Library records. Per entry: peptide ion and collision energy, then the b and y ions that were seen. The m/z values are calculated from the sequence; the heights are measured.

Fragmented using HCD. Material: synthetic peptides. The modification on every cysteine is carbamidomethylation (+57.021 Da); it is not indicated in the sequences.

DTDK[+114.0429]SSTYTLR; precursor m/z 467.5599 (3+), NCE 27
175.119|13 <y1>;
195.129|3 <y3(2+)>;
217.082|25 <b2>;
276.661|12 <y4(2+)>;
287.627|2 <b4(2+)>;
288.203|19 <y2>;
327.184|4 <y5(2+)>;
331.143|1 <b5(2+)>;
332.109|3 <b3>;
389.251|94 <y3>;
535.285|13 <y8(2+)>;
552.314|100 <y4>;
557.238|1 <b9(2+)>;
574.247|6 <b4>;
592.799|16 <y9(2+)>;
653.362|45 <y5>;
661.279|6 <b5>;
740.394|23 <y6>;
748.311|4 <b6>;
827.426|35 <y7>;
849.358|7 <b7>

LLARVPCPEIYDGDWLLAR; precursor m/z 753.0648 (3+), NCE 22
175.119|6 <y1>;
227.175|18 <b2>;
246.156|18 <y2>;
298.213|3 <b3>;
325.721|2 <b6(2+)>;
359.240|17 <y3>;
405.736|14 <b7(2+)>;
454.314|3 <b4>;
472.324|14 <y4>;
518.784|89 <b9(2+)>;
553.382|20 <b5>;
554.775|25 <y9(2+)>;
575.326|100 <b10(2+)>;
611.317|12 <y10(2+)>;
656.858|31 <b11(2+)>;
658.404|14 <y5>;
714.371|22 <b12(2+)>;
724.364|45 <y12(2+)>;
742.882|5 <b13(2+)>;
773.430|8 <y6>;
800.395|6 <b14(2+)>;
810.465|48 <b7>;
830.452|40 <y7>;
852.906|9 <y14(2+)>;
893.435|8 <b15(2+)>;
902.440|3 <y15(2+)>;
945.479|52 <y8>;
949.977|9 <b16(2+)>;
980.491|3 <y16(2+)>;
1006.519|8 <b17(2+)>;
1016.009|26 <y17(2+)>;
1036.561|34 <b9>;
1042.038|3 <b18(2+)>;
1072.552|2 <y18(2+)>;
1108.542|82 <y9>;
1149.645|18 <b10>;
1221.626|18 <y10>;
1350.669|2 <y11>;
1447.722|6 <y12>

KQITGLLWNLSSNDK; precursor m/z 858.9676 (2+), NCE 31
147.113|27 <y1>;
257.161|32 <b2>;
262.140|18 <y2>;
370.245|53 <b3>;
376.183|27 <y3>;
463.215|42 <y4>;
471.293|20 <b4>;
528.314|17 <b5>;
550.247|81 <y5>;
641.398|40 <b6>;
663.331|38 <y6>;
754.482|34 <b7>;
777.374|72 <y7>;
785.915|20 <b14(2+)>;
794.920|4 <y14(2+)>;
940.561|19 <b8>;
963.453|100 <y8>;
1054.604|17 <b9>;
1076.537|72 <y9>;
1167.688|12 <b10>;
1189.621|20 <y10>;
1246.643|76 <y11>;
1347.690|85 <y12>;
1460.774|59 <y13>;
1588.833|5 <y14>

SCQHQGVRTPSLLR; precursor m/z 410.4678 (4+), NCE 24
175.119|7 <y1>;
248.070|16 <b2>;
257.097|6 <b4(2+)>;
288.203|10 <y2>;
293.190|3 <y5(2+)>;
321.127|3 <b5(2+)>;
376.228|3 <y10(3+)>;
401.287|9 <y3>;
421.764|3 <y7(2+)>;
421.914|19 <y11(3+)>;
464.600|20 <y12(3+)>;
471.298|4 <y8(2+)>;
488.319|4 <y4>;
499.809|50 <y9(2+)>;
513.187|6 <b4>;
517.944|100 <y13(3+)>;
563.838|46 <y10(2+)>;
585.372|6 <y5>;
619.788|7 <b11(2+)>;
632.368|19 <y11(2+)>

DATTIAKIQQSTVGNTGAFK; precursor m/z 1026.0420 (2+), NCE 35
147.113|39 <y1>;
187.071|29 <b2>;
288.119|39 <b3>;
294.181|71 <y2>;
365.218|22 <y3>;
389.167|59 <b4>;
422.240|51 <y4>;
502.251|44 <b5>;
523.287|49 <y5>;
555.283|41 <y11(2+)>;
573.288|34 <b6>;
637.330|24 <y6>;
694.352|100 <y7>;
701.383|7 <b7>;
739.902|22 <y14(2+)>;
775.420|20 <y15(2+)>;
793.420|24 <y8>;
814.467|59 <b8>;
831.962|7 <y16(2+)>;
882.486|5 <y17(2+)>;
894.468|22 <y9>;
933.010|2 <y18(2+)>;
942.525|15 <b9>;
968.529|5 <y19(2+)>;
981.500|44 <y10>;
1070.584|7 <b10>;
1109.559|24 <y11>;
1157.616|5 <b11>;
1237.617|32 <y12>;
1258.664|2 <b12>;
1350.701|32 <y13>;
1478.796|10 <y14>;
1549.833|2 <y15>

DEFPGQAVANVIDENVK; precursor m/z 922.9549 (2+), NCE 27
147.113|2 <y1>;
245.077|16 <b2>;
246.181|1 <y2>;
360.224|2 <y3>;
392.145|4 <b3>;
489.267|5 <y4>;
604.294|7 <y5>;
650.349|1 <y12(2+)>;
674.278|2 <b6>;
717.378|9 <y6>;
727.386|100 <y14(2+)>;
745.315|5 <b7>;
800.920|27 <y15(2+)>;
816.446|4 <y7>;
844.384|3 <b8>;
915.421|1 <b9>;
930.489|10 <y8>;
1001.526|26 <y9>;
1100.595|17 <y10>;
1128.532|2 <b11>;
1171.632|18 <y11>;
1299.690|2 <y12>;
1356.712|7 <y13>;
1453.765|17 <y14>

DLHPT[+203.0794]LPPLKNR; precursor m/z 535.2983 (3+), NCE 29
175.119|1 <y1>;
229.118|5 <b2>;
289.162|1 <y2>;
314.200|1 <y5(2+)>;
362.727|22 <y6(2+)>;
366.177|100 <b3>;
417.257|7 <y3>;
419.269|1 <y7(2+)>;
530.341|5 <y4>;
619.859|8 <y9(2+)>;
627.394|21 <y5>;
688.388|3 <y10(2+)>;
724.446|49 <y6>;
837.531|3 <y7>;
880.441|4 <b6>

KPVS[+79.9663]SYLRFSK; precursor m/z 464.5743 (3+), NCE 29
147.113|14 <y1>;
226.155|13 <b2>;
234.145|8 <y2>;
325.223|5 <b3>;
325.703|4 <y5(2+)>;
381.213|8 <y3>;
407.235|4 <y6(2+)>;
450.751|12 <y7(2+)>;
506.255|6 <b8(2+)>;
534.250|8 <y8(2+)>;
537.314|14 <y4>;
579.789|4 <b9(2+)>;
623.305|14 <b10(2+)>;
632.310|100 <y10(2+)>;
650.398|18 <y5>;
742.317|2 <b6>;
813.462|9 <y6>;
900.494|10 <y7>;
1067.492|6 <y8>

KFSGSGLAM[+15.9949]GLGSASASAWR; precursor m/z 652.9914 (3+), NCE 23
175.119|4 <y1>;
339.172|1 <y6(2+)>;
361.198|9 <y2>;
363.203|2 <b3>;
374.690|2 <y7(2+)>;
418.206|4 <y8(2+)>;
432.235|12 <y3>;
446.717|5 <y9(2+)>;
448.221|12 <b9(2+)>;
476.731|28 <b10(2+)>;
503.259|2 <y10(2+)>;
507.256|1 <b5>;
519.267|68 <y4>;
531.770|5 <y11(2+)>;
533.273|28 <b11(2+)>;
561.784|16 <b12(2+)>;
564.278|2 <b6>;
590.305|31 <y5>;
605.288|24 <y12(2+)>;
640.806|12 <y13(2+)>;
677.337|89 <y6>;
684.335|11 <b15(2+)>;
719.853|4 <b16(2+)>;
748.374|43 <y7>;
763.369|4 <b17(2+)>;
835.406|26 <y8>;
892.427|100 <y9>;
895.434|10 <b9>;
952.456|38 <b10>;
1005.511|4 <y10>;
1062.533|10 <y11>;
1065.540|12 <b11>;
1122.561|7 <b12>

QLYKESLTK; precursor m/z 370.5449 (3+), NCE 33
147.113|78 <y1>;
242.150|3 <b2>;
248.160|100 <y2>;
353.211|14 <y6(2+)>;
361.245|21 <y3>;
434.742|12 <y7(2+)>;
448.277|45 <y4>;
482.261|3 <b8(2+)>;
577.319|52 <y5>;
705.414|24 <y6>;
868.477|5 <y7>

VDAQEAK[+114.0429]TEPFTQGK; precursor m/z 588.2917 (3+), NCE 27
147.113|2 <y1>;
204.134|8 <y2>;
215.103|30 <b2>;
286.140|7 <b3>;
332.193|7 <y3>;
339.184|32 <y6(2+)>;
414.198|6 <b4>;
433.241|14 <y4>;
479.235|1 <b8(2+)>;
543.241|6 <b5>;
543.757|1 <b9(2+)>;
575.299|6 <y9(2+)>;
580.309|10 <y5>;
610.817|5 <y10(2+)>;
614.278|6 <b6>;
675.338|4 <y11(2+)>;
677.362|100 <y6>;
739.368|3 <y12(2+)>;
774.886|16 <y13(2+)>;
806.404|10 <y7>;
832.400|14 <y14(2+)>;
856.416|5 <b7>;
907.452|20 <y8>;
957.464|2 <b8>;
1086.506|3 <b9>;
1149.590|4 <y9>;
1220.627|3 <y10>;
1349.670|2 <y11>

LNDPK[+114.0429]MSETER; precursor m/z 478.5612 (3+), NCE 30
175.119|10 <y1>;
228.134|15 <b2>;
304.162|4 <y2>;
311.146|1 <y5(2+)>;
341.680|2 <b5(2+)>;
343.161|18 <b3>;
376.666|2 <y6(2+)>;
405.209|25 <y3>;
440.214|3 <b4>;
497.735|5 <y7(2+)>;
534.252|23 <y4>;
546.261|100 <y8(2+)>;
603.775|14 <y9(2+)>;
621.284|74 <y5>;
660.796|5 <y10(2+)>;
682.352|7 <b5>;
752.324|43 <y6>;
994.462|5 <y7>;
1091.515|4 <y8>

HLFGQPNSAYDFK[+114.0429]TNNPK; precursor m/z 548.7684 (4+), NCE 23
147.113|3 <y1>;
228.124|2 <b4(2+)>;
244.166|7 <y2>;
251.150|16 <b2>;
292.153|16 <b5(2+)>;
358.208|3 <y3>;
397.701|3 <b7(2+)>;
398.219|12 <b3>;
408.222|9 <y6(2+)>;
441.217|7 <b8(2+)>;
455.240|25 <b4>;
481.756|16 <y7(2+)>;
537.258|100 <y13(3+)>;
539.270|10 <y8(2+)>;
573.299|29 <y5>;
583.299|89 <b5>;
612.288|3 <b15(3+)>;
620.801|27 <y9(2+)>;
650.303|3 <b16(3+)>;
656.320|20 <y10(2+)>;
699.836|39 <y11(2+)>;
756.857|13 <y12(2+)>;
794.394|4 <b7>;
805.384|79 <y13(2+)>;
815.437|7 <y6>;
962.505|5 <y7>;
1077.532|5 <y8>;
1240.596|2 <y9>

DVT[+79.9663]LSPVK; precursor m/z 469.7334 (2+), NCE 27
147.113|55 <y1>;
215.103|69 <b2>;
246.181|9 <y2>;
343.234|48 <y3>;
396.117|30 <b3>;
412.220|21 <y7(2+)>;
430.266|100 <y4>;
509.201|4 <b4>;
543.350|52 <y5>;
596.233|5 <b5>;
724.364|89 <y6>